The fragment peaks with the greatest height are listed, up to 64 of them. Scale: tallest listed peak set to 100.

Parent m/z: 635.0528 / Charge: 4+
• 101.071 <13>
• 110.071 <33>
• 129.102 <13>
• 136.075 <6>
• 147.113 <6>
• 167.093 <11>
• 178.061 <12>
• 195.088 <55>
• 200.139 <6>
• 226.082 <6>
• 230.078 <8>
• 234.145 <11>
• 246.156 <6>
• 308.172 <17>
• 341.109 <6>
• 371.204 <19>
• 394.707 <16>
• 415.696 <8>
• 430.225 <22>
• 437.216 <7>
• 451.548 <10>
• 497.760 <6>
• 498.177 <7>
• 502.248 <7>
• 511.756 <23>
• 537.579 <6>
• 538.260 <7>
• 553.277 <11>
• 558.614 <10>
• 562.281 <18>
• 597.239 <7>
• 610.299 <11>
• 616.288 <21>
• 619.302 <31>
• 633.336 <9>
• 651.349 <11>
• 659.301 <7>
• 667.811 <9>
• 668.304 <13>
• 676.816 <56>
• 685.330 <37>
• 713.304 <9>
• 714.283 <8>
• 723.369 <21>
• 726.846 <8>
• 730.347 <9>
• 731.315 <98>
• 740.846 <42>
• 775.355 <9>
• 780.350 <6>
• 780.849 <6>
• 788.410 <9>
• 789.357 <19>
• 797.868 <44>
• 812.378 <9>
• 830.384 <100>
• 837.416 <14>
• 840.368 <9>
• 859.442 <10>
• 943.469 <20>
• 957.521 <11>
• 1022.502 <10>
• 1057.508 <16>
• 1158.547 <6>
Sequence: GHLETIHAYTNDQNLVDNMHSK
Reliability: 0.99
Mods: none
Chemical formula: C107H165N33O37S
Error: +2.2 ppm
Matched intensity: 81%
Cleavages seen: 20 of 21
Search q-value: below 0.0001
Protein match: Glyceraldehyde-3-phosphate dehydrogenase, type I (Celly_0009, F0REQ2)
Residues: 313-334
Taxon: Cellulophaga lytica
Precursor neutral mass: 2536.182 Da
Marked peaks: {"101.071": "imm Q", "110.071": "imm H", "129.102": "y1-H2O", "136.075": "imm Y", "147.113": "y1", "167.093": "a2", "195.088": "b2", "230.078": "ND internal", "234.145": "y2", "308.172": "b3", "371.204": "y3", "394.707": "b7^2", "415.696": "y7^2", "430.225": "b8^2", "437.216": "b4", "451.548": "b12^3", "498.177": "DNMH internal", "502.248": "y4", "511.756": "b9^2", "538.260": "b5", "553.277": "b10-H2O^2", "562.281": "b10^2", "610.299": "b11-H2O^2", "616.288": "y5", "619.302": "b11^2", "633.336": "b6-H2O", "651.349": "b6", "667.811": "b12-H2O^2", "668.304": "b12-NH3^2", "676.816": "b12^2", "713.304": "y6-H2O", "714.283": "y6-NH3", "731.315": "y6", "740.846": "b13^2", "788.410": "b7", "789.357": "b14-NH3^2", "797.868": "b14^2", "812.378": "y7-H2O", "830.384": "y7", "859.442": "b8", "943.469": "y8", "1022.502": "b9", "1057.508": "y9"}

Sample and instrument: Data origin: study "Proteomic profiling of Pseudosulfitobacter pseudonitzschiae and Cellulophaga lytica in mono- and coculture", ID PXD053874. Species in the dataset: Cellulophaga lytica and Pseudosulfitobacter pseudonitzschiae. Recorded for this sample: material: cells from agar colonies; medium: RMAR agar (1.2% agar). Digestion of the proteins employed trypsin. Fragment spectra were generated by HCD and measured on Orbitrap Exploris 480.